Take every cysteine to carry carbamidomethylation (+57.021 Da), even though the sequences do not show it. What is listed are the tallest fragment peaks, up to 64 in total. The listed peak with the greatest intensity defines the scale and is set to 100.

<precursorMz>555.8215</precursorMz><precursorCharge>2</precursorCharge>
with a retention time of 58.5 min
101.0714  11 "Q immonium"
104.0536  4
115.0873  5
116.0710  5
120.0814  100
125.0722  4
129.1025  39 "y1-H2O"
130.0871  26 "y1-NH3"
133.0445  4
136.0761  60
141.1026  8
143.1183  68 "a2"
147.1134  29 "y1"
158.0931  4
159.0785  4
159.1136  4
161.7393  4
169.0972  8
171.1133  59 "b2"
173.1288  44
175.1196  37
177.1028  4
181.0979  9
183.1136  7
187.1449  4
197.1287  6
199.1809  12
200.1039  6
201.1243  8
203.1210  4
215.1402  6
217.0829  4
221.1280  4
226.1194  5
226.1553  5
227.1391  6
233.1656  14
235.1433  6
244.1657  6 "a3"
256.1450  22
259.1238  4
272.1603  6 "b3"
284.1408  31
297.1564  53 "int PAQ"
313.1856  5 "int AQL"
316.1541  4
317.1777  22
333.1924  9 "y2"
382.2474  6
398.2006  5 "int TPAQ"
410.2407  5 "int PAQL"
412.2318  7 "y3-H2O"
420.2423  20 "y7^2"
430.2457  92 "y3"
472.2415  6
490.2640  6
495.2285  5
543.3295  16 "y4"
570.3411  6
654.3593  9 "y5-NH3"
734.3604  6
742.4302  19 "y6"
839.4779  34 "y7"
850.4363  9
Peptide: GLTPAQLPWK
Certainty: high, 99%
Modified residues: none; Precursor error: +4.6 ppm; Intensity explained: 49%; Observed mass: 1109.628 Da

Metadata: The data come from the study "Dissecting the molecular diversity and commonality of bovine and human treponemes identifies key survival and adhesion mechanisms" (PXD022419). Recorded for this sample: organism: Treponema sp. T19; material: cell pellet. Proteins were subjected to digestion with trypsin. These spectra were measured on Q Exactive.